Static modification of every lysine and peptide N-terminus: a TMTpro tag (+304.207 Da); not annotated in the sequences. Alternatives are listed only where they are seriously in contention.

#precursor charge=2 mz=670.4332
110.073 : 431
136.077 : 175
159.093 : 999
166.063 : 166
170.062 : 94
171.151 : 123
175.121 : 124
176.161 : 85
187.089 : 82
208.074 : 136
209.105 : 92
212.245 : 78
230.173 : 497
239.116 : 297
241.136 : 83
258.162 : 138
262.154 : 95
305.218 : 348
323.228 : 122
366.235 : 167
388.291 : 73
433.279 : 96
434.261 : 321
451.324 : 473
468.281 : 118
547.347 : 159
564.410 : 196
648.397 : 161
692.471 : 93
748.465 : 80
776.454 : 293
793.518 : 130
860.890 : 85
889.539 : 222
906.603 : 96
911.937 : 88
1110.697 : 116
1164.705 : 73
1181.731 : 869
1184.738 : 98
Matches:
1. ETLAGLK (0.50)
2. ELTAGLK (0.30)
3. anything else (0.20)
Fragment ions (best match): 451.324 y1, 564.410 y2, 692.471 y4, 906.603 y6, 434.261 b1, 648.397 b3, 776.454 b5, 889.539 b6, 748.465 a5, 305.218 cleaved tag

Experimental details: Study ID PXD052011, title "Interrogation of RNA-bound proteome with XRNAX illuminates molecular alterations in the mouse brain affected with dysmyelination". Sample from Mus musculus. Sample details: material: whole brain. Digested with trypsin. Measured on Q Exactive HF-X (HCD).